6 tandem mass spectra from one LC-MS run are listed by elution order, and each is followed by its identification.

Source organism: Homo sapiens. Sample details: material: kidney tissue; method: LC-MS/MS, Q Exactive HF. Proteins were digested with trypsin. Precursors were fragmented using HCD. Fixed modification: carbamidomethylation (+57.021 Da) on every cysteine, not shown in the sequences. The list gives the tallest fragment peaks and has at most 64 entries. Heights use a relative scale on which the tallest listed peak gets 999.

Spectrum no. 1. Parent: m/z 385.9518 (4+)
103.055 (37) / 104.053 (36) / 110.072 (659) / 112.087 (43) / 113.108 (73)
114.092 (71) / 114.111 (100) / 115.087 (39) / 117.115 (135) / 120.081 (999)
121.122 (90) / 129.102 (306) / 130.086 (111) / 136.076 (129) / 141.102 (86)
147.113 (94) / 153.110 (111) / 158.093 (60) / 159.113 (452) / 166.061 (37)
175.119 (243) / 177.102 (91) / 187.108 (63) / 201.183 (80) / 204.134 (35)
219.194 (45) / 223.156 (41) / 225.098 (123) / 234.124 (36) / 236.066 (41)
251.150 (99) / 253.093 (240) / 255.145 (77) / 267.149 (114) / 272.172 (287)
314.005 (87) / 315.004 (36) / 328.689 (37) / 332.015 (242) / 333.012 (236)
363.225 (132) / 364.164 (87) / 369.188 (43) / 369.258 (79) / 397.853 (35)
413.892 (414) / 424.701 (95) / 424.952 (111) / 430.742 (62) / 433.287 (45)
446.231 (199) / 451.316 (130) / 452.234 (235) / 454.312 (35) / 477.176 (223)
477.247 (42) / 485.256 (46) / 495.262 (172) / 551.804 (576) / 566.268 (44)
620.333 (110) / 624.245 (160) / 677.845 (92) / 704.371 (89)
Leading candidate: SVDHLERPTSFPR
P(correct): 99%
Fragment annotation:
103.055 (37) none / 104.053 (36) none / 110.072 (659) H immonium / 112.087 (43) R-NH3 immonium / 113.108 (73) none
114.092 (71) none / 114.111 (100) none / 115.087 (39) none / 117.115 (135) none / 120.081 (999) F immonium
121.122 (90) none / 129.102 (306) none / 130.086 (111) none / 136.076 (129) none / 141.102 (86) none
147.113 (94) none / 153.110 (111) none / 158.093 (60) y1-NH3 / 159.113 (452) a2 / 166.061 (37) none
175.119 (243) y1 / 177.102 (91) none / 187.108 (63) b2 / 201.183 (80) none / 204.134 (35) none
219.194 (45) none / 223.156 (41) internal HL-CO / 225.098 (123) internal DH-CO / 234.124 (36) none / 236.066 (41) none
251.150 (99) internal HL / 253.093 (240) internal DH / 255.145 (77) y2-NH3 / 267.149 (114) none / 272.172 (287) y2
314.005 (87) none / 315.004 (36) none / 328.689 (37) none / 332.015 (242) none / 333.012 (236) none
363.225 (132) none / 364.164 (87) none / 369.188 (43) none / 369.258 (79) none / 397.853 (35) none
413.892 (414) y10^3 / 424.701 (95) none / 424.952 (111) none / 430.742 (62) y7^2 / 433.287 (45) none
446.231 (199) none / 451.316 (130) none / 452.234 (235) y11^3 / 454.312 (35) none / 477.176 (223) none
477.247 (42) none / 485.256 (46) y12^3 / 495.262 (172) y8^2 / 551.804 (576) y9^2 / 566.268 (44) none
620.333 (110) y10^2 / 624.245 (160) none / 677.845 (92) y11^2 / 704.371 (89) y6

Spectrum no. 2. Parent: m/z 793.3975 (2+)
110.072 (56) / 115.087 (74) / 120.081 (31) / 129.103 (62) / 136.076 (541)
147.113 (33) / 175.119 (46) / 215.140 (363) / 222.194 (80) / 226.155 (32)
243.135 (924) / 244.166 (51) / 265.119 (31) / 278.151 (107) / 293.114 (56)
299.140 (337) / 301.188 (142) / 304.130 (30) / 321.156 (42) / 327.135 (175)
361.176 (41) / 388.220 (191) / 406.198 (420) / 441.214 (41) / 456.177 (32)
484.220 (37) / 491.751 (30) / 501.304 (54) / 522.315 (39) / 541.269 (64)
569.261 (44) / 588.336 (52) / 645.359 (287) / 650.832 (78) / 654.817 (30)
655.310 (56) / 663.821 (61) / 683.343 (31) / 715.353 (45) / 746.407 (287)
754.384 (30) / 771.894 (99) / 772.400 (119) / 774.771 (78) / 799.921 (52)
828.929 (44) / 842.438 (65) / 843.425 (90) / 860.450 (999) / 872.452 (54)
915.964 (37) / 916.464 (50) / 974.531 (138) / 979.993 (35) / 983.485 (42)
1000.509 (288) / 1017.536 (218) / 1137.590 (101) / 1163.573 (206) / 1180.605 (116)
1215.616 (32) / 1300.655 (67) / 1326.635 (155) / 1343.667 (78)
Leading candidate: IEYYR[Deamidated]NTGSISGPK
P(correct): 99%
Fragment annotation:
110.072 (56) none / 115.087 (74) none / 120.081 (31) none / 129.103 (62) y1-H2O / 136.076 (541) Y immonium
147.113 (33) y1 / 175.119 (46) none / 215.140 (363) a2 / 222.194 (80) none / 226.155 (32) y2-H2O
243.135 (924) b2 / 244.166 (51) y2 / 265.119 (31) internal EY-CO / 278.151 (107) none / 293.114 (56) internal EY
299.140 (337) internal YY-CO / 301.188 (142) y3 / 304.130 (30) none / 321.156 (42) internal YR[Deamidated] / 327.135 (175) internal YY
361.176 (41) none / 388.220 (191) y4 / 406.198 (420) b3 / 441.214 (41) none / 456.177 (32) internal EYY
484.220 (37) internal YYR[Deamidated] / 491.751 (30) none / 501.304 (54) y5 / 522.315 (39) none / 541.269 (64) a4
569.261 (44) b4 / 588.336 (52) y6 / 645.359 (287) y7 / 650.832 (78) none / 654.817 (30) none
655.310 (56) none / 663.821 (61) y12-NH3^2 / 683.343 (31) none / 715.353 (45) none / 746.407 (287) y8
754.384 (30) none / 771.894 (99) none / 772.400 (119) none / 774.771 (78) none / 799.921 (52) none
828.929 (44) none / 842.438 (65) y9-H2O / 843.425 (90) y9-NH3 / 860.450 (999) y9 / 872.452 (54) none
915.964 (37) none / 916.464 (50) none / 974.531 (138) none / 979.993 (35) none / 983.485 (42) none
1000.509 (288) y10-NH3 / 1017.536 (218) y10 / 1137.590 (101) none / 1163.573 (206) y11-NH3 / 1180.605 (116) y11
1215.616 (32) none / 1300.655 (67) none / 1326.635 (155) y12-NH3 / 1343.667 (78) y12

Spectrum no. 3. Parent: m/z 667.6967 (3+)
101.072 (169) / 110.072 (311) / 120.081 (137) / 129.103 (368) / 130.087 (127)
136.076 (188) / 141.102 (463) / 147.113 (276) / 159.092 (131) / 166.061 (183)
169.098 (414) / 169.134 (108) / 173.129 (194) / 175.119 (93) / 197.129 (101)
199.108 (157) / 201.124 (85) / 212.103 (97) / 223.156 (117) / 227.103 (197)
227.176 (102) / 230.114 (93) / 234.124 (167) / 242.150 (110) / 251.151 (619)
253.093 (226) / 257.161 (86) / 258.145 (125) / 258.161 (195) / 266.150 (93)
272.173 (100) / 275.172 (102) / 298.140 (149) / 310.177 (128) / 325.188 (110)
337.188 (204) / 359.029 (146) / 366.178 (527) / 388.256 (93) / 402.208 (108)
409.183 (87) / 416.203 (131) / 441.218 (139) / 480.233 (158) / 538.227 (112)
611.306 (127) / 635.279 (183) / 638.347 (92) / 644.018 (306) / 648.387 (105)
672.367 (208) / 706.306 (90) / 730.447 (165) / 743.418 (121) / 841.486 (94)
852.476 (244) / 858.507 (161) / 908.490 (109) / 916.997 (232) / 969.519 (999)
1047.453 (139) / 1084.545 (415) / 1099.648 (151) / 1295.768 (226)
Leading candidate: APEAEAHPVQIQTQLLQK
P(correct): 99%
Fragment annotation:
101.072 (169) Q immonium / 110.072 (311) H immonium / 120.081 (137) none / 129.103 (368) y1-H2O / 130.087 (127) y1-NH3
136.076 (188) none / 141.102 (463) a2 / 147.113 (276) y1 / 159.092 (131) none / 166.061 (183) none
169.098 (414) b2 / 169.134 (108) none / 173.129 (194) none / 175.119 (93) none / 197.129 (101) none
199.108 (157) none / 201.124 (85) none / 212.103 (97) none / 223.156 (117) none / 227.103 (197) none
227.176 (102) none / 230.114 (93) none / 234.124 (167) none / 242.150 (110) none / 251.151 (619) none
253.093 (226) none / 257.161 (86) y2-H2O / 258.145 (125) y2-NH3 / 258.161 (195) none / 266.150 (93) none
272.173 (100) none / 275.172 (102) y2 / 298.140 (149) b3 / 310.177 (128) none / 325.188 (110) internal PVQ
337.188 (204) none / 359.029 (146) none / 366.178 (527) none / 388.256 (93) y3 / 402.208 (108) none
409.183 (87) internal AEAH / 416.203 (131) none / 441.218 (139) none / 480.233 (158) none / 538.227 (112) none
611.306 (127) none / 635.279 (183) internal PEAEAH / 638.347 (92) none / 644.018 (306) y17^3 / 648.387 (105) y11^2
672.367 (208) none / 706.306 (90) none / 730.447 (165) y6 / 743.418 (121) none / 841.486 (94) y7-NH3
852.476 (244) y15^2 / 858.507 (161) y7 / 908.490 (109) y16-NH3^2 / 916.997 (232) y16^2 / 969.519 (999) none
1047.453 (139) none / 1084.545 (415) none / 1099.648 (151) y9 / 1295.768 (226) y11

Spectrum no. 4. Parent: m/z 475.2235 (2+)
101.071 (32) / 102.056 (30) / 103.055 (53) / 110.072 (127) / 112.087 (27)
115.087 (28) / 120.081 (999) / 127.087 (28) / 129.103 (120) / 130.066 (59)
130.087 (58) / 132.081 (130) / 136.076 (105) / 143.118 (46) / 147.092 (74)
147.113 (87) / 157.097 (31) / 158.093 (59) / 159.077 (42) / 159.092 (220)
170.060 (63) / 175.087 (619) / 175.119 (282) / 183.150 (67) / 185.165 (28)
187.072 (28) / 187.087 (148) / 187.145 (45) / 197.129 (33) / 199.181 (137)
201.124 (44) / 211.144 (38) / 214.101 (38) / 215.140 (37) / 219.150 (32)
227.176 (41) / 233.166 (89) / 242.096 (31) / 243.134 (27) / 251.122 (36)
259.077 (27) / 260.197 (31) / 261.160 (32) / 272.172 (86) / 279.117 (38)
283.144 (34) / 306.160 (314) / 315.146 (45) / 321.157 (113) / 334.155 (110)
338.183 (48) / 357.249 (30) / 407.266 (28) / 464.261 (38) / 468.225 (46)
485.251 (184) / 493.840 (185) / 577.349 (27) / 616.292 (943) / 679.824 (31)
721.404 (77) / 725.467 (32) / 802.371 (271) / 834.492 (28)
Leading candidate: FWMFYR
P(correct): 99%
Fragment annotation:
101.071 (32) none / 102.056 (30) none / 103.055 (53) none / 110.072 (127) none / 112.087 (27) R-NH3 immonium
115.087 (28) none / 120.081 (999) F immonium / 127.087 (28) none / 129.103 (120) none / 130.066 (59) none
130.087 (58) none / 132.081 (130) none / 136.076 (105) Y immonium / 143.118 (46) none / 147.092 (74) none
147.113 (87) none / 157.097 (31) none / 158.093 (59) y1-NH3 / 159.077 (42) none / 159.092 (220) W immonium
170.060 (63) none / 175.087 (619) none / 175.119 (282) y1 / 183.150 (67) none / 185.165 (28) none
187.072 (28) none / 187.087 (148) none / 187.145 (45) none / 197.129 (33) none / 199.181 (137) none
201.124 (44) none / 211.144 (38) none / 214.101 (38) none / 215.140 (37) none / 219.150 (32) none
227.176 (41) none / 233.166 (89) none / 242.096 (31) none / 243.134 (27) none / 251.122 (36) internal MF-CO
259.077 (27) none / 260.197 (31) none / 261.160 (32) none / 272.172 (86) none / 279.117 (38) internal MF
283.144 (34) none / 306.160 (314) a2 / 315.146 (45) none / 321.157 (113) y2-NH3 / 334.155 (110) b2
338.183 (48) y2 / 357.249 (30) none / 407.266 (28) none / 464.261 (38) none / 468.225 (46) y3-NH3
485.251 (184) y3 / 493.840 (185) none / 577.349 (27) none / 616.292 (943) y4 / 679.824 (31) none
721.404 (77) none / 725.467 (32) none / 802.371 (271) y5 / 834.492 (28) none

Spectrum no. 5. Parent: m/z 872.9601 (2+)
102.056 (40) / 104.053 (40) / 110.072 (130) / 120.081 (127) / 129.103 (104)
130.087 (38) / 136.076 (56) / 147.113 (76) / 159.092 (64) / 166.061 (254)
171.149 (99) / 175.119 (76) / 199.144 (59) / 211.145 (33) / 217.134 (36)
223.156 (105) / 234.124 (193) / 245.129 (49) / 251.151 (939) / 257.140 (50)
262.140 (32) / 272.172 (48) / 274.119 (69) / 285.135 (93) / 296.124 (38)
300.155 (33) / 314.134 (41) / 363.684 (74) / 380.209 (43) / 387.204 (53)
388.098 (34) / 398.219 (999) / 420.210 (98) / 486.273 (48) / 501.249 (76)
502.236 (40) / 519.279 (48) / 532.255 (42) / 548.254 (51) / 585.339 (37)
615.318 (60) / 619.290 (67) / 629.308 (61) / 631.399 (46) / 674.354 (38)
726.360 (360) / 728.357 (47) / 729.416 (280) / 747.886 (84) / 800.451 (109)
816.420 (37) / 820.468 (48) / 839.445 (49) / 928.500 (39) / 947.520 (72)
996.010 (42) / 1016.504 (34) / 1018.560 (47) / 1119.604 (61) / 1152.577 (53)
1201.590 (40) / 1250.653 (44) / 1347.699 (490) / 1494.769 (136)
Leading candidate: IHFPMTAFAPIVSADK
P(correct): 99%
Fragment annotation:
102.056 (40) none / 104.053 (40) M immonium / 110.072 (130) H immonium / 120.081 (127) F immonium / 129.103 (104) y1-H2O
130.087 (38) y1-NH3 / 136.076 (56) none / 147.113 (76) y1 / 159.092 (64) none / 166.061 (254) none
171.149 (99) none / 175.119 (76) none / 199.144 (59) none / 211.145 (33) internal PI / 217.134 (36) internal FP-CO
223.156 (105) a2 / 234.124 (193) none / 245.129 (49) internal FP / 251.151 (939) b2 / 257.140 (50) internal HF-CO
262.140 (32) y2 / 272.172 (48) none / 274.119 (69) none / 285.135 (93) internal HF / 296.124 (38) none
300.155 (33) none / 314.134 (41) none / 363.684 (74) none / 380.209 (43) b3-H2O / 387.204 (53) internal AFAP
388.098 (34) none / 398.219 (999) b3 / 420.210 (98) y4 / 486.273 (48) none / 501.249 (76) none
502.236 (40) none / 519.279 (48) y5 / 532.255 (42) none / 548.254 (51) internal PMTAF / 585.339 (37) none
615.318 (60) none / 619.290 (67) internal PMTAFA / 629.308 (61) none / 631.399 (46) none / 674.354 (38) y13^2
726.360 (360) none / 728.357 (47) none / 729.416 (280) y7 / 747.886 (84) y14^2 / 800.451 (109) y8
816.420 (37) y15^2 / 820.468 (48) none / 839.445 (49) none / 928.500 (39) none / 947.520 (72) y9
996.010 (42) none / 1016.504 (34) b9 / 1018.560 (47) y10 / 1119.604 (61) y11 / 1152.577 (53) none
1201.590 (40) none / 1250.653 (44) y12 / 1347.699 (490) y13 / 1494.769 (136) y14

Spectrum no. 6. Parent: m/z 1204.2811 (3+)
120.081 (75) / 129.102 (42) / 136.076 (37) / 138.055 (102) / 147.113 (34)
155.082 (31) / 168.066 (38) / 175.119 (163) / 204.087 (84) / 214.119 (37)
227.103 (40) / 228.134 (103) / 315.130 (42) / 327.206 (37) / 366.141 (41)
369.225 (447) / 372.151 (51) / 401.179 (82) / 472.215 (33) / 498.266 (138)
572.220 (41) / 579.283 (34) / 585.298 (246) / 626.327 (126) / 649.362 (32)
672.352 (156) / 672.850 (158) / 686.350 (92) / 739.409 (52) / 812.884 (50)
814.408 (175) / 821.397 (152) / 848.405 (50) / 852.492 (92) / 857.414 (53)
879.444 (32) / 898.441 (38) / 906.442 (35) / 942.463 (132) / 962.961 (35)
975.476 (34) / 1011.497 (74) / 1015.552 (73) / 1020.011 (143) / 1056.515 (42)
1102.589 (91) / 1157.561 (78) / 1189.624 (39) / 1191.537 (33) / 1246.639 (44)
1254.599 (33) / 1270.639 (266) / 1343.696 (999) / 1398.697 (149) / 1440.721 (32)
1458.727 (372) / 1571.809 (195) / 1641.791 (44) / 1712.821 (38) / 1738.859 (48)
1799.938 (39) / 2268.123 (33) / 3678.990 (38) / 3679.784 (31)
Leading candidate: REDAITQQNTIQNEAVNLLDPGSSYLLQEPPR isolated at M+1
P(correct): 90%
Fragment annotation:
120.081 (75) none / 129.102 (42) none / 136.076 (37) Y immonium / 138.055 (102) none / 147.113 (34) none
155.082 (31) internal PG / 168.066 (38) none / 175.119 (163) y1 / 204.087 (84) none / 214.119 (37) internal VN
227.103 (40) internal EP / 228.134 (103) internal NL / 315.130 (42) internal NEA / 327.206 (37) internal VNL / 366.141 (41) none
369.225 (447) y3 / 372.151 (51) internal QNE / 401.179 (82) b3 / 472.215 (33) b4 / 498.266 (138) y4
572.220 (41) none / 579.283 (34) b10^2 / 585.298 (246) b5 / 626.327 (126) y5 / 649.362 (32) none
672.352 (156) y12^2 / 672.850 (158) y12^2 iso1 / 686.350 (92) b6 / 739.409 (52) y6 / 812.884 (50) b14-NH3^2
814.408 (175) b7 / 821.397 (152) b14^2 / 848.405 (50) b15-NH3^2 / 852.492 (92) y7 / 857.414 (53) none
879.444 (32) none / 898.441 (38) none / 906.442 (35) b16^2 / 942.463 (132) b8 / 962.961 (35) none
975.476 (34) none / 1011.497 (74) b18-NH3^2 / 1015.552 (73) y8 / 1020.011 (143) b18^2 / 1056.515 (42) b9
1102.589 (91) y9 / 1157.561 (78) b10 / 1189.624 (39) y10 / 1191.537 (33) none / 1246.639 (44) y11
1254.599 (33) none / 1270.639 (266) b11 / 1343.696 (999) y12 / 1398.697 (149) b12 / 1440.721 (32) y13-H2O
1458.727 (372) y13 / 1571.809 (195) y14 / 1641.791 (44) b14 / 1712.821 (38) b15 / 1738.859 (48) none
1799.938 (39) none / 2268.123 (33) none / 3678.990 (38) none / 3679.784 (31) none